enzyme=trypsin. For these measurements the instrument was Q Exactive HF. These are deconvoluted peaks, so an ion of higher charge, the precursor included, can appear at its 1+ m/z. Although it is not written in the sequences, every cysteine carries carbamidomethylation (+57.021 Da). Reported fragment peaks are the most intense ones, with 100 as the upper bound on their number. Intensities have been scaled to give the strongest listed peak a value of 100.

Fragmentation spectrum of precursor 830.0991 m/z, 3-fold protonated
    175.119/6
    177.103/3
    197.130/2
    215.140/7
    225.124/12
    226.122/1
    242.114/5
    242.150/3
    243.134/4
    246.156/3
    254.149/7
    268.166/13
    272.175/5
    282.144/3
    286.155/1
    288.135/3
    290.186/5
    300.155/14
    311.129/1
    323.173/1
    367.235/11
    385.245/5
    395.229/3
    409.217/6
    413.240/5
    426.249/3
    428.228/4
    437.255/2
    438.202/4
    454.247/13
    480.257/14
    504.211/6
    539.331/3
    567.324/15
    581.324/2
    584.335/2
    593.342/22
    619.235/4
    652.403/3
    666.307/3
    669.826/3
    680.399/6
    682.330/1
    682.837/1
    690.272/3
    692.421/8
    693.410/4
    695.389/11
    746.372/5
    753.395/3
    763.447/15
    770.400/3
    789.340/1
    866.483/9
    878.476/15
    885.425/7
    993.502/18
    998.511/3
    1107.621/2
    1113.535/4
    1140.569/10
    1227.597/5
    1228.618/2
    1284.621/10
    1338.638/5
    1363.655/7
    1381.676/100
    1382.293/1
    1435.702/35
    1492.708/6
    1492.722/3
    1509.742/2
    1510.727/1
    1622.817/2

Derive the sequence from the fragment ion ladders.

For the precursor at m/z 830.0991 in charge state 3+, the neutral mass is 2487.275 Da.

y ladder as read from the C-terminus, with water plus a proton (19.018) as the base:
y1 175.119: +156.101 = R
y2 246.156: +71.037 = A
y3 409.217: +163.061 = Y
y4 480.257: +71.040 = A
y5 593.342: +113.085 = L/I
y7 763.447: +170.105 = maybe A + V, or G + L/I; order not shown
y8 878.476: +115.029 = D
y9 993.502: +115.026 = D
y10 1140.569: +147.067 = F
y11 1227.597: +87.028 = S
y12 1284.621: +57.024 = G
y13 1381.676: +97.055 = P
y14 1509.742: +128.066 = Q
y15 1622.817: +113.075 = L/I
MH+ minus the last y ion: 865.47 = a gap, not read here

b series, reading in from the N-terminus, initial value a proton (1.007):
b2 243.134: +242.127 = maybe E + L/I, or K + N; order not shown
b3 300.155: +57.021 = G
b4 413.240: +113.085 = L/I
b6 581.324: +168.084 = maybe A + P; order not shown
b7 680.399: +99.075 = V
b8 866.483: +186.084 = W
b10 1107.621: +241.138 = maybe L/I + Q; order not shown

These steps get as far as (242.127 Da)GL(168.084 Da)VWLQPGSFDD(170.105 Da)LAYAR, leaving the gaps open. Leu and Ile weigh the same, so both are written L.

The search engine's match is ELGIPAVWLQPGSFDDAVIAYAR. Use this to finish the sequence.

- EL: calculated 242.127, observed 242.127
- PA: calculated 168.090, observed 168.084
- AV: calculated 170.106, observed 170.105
Calculated mass 2487.280 Da; observed 2487.275 Da.

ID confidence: high, 99%
Interpreted peaks: y1 175.12 | a2 215.14 | b2-H2O 225.12 | internal PGS 242.11 | internal LQ 242.15 | b2 243.13 | y2 246.16 | internal GIP 268.17 | b3-H2O 282.14 | internal VW 286.16 | b3 300.16 | a4 385.25 | b4-H2O 395.23 | y3 409.22 | b4 413.24 | internal WLQ 428.23 | internal PAVW 454.25 | y4 480.26 | internal PGSFD 504.21 | b6 581.32 | y5 593.34 | internal PGSFDD 619.24 | a7 652.40 | b7 680.40 | y13-H2O++ 682.33 | y13-H2O++ M+1 682.84 | internal PAVWLQ 695.39 | y14-H2O++ 746.37 | y7 763.45 | b8 866.48 | y8 878.48 | y9 993.50 | b10 1107.62 | y10 1140.57 | y11 1227.60 | y12 1284.62 | y13-H2O 1363.66 | y13 1381.68 | y14-NH3 1492.71 | y14 1509.74 | y15 1622.82